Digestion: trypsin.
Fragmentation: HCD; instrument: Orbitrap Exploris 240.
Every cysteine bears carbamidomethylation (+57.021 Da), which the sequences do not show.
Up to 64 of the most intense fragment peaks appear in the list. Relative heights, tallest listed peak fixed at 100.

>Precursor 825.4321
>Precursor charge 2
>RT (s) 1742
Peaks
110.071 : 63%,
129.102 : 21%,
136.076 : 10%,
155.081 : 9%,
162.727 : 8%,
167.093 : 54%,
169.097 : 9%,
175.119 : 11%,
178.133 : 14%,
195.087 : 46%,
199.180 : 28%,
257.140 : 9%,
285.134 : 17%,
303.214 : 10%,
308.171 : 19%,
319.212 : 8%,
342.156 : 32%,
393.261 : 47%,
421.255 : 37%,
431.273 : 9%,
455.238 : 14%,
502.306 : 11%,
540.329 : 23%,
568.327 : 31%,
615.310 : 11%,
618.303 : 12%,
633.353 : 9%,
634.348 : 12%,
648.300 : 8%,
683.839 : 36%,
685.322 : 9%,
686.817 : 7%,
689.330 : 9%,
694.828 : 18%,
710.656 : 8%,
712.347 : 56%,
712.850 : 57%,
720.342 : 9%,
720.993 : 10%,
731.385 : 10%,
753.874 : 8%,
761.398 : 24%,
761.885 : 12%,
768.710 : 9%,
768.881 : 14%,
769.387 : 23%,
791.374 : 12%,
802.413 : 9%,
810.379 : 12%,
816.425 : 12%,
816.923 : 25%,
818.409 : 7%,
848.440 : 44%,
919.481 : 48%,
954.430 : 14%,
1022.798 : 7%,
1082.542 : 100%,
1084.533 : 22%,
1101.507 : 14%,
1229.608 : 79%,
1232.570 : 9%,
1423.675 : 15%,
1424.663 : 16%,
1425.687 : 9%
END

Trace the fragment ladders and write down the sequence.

Precursor (2+) at m/z 825.4321: neutral mass 1648.850 Da.

We read the y series from the C-terminus, starting from water plus a proton (19.018):
y2 303.214: +284.196 = a gap (could be K + R, in either order)
y3 431.273: +128.059 = Q
y4 502.306: +71.033 = A
y5 633.353: +131.047 = M
y6 761.398: +128.045 = Q
y7 848.440: +87.042 = S
y8 919.481: +71.041 = A
y9 1082.542: +163.061 = Y
y10 1229.608: +147.066 = F
y12 1423.675: +194.067 = a gap (could be G + H, in either order)
Subtract the last y ion from the whole peptide (MH+): 226.18 = perhaps L/I + L/I

For the b series, read from the N-terminus and start from a proton (1.007):
b 421.255: +420.248 = a stretch that the mass alone does not identify
b 568.327: +147.072 = F
b 731.385: +163.058 = Y
b 802.413: +71.028 = A

Reading, N- to C-terminus: {226.18}{194.067}FYASQMAQ{284.196} (unresolved stretches are given as masses).

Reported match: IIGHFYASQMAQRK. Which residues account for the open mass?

226.18: II, 226.168 by calculation
194.067: GH, 194.080 by calculation
284.196: RK, 284.196 by calculation
Whole peptide: calculated 1648.851 Da, measured 1648.850.

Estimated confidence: 99%
Annotated peaks: 110.071 -> immonium H; 129.102 -> y1-H2O; 136.076 -> immonium Y; 167.093 -> int. GH-CO; 195.087 -> int. GH; 199.180 -> a2; 257.140 -> int. HF-CO; 285.134 -> int. HF; 303.214 -> y2; 308.171 -> int. IGH; 342.156 -> int. GHF; 393.261 -> a4; 421.255 -> b4; 431.273 -> y3; 455.238 -> int. IGHF; 502.306 -> y4; 540.329 -> a5; 568.327 -> b5; 615.310 -> y10^2; 633.353 -> y5; 683.839 -> y11^2; 712.347 -> y12^2; 712.850 -> y12^2 M+1; 731.385 -> b6; 761.398 -> y6; 768.881 -> y13^2; 769.387 -> y13^2 M+1; 802.413 -> b7; 816.425 -> precursor-H2O^2; 816.923 -> precursor-NH3^2; 848.440 -> y7; 919.481 -> y8; 1082.542 -> y9; 1229.608 -> y10; 1423.675 -> y12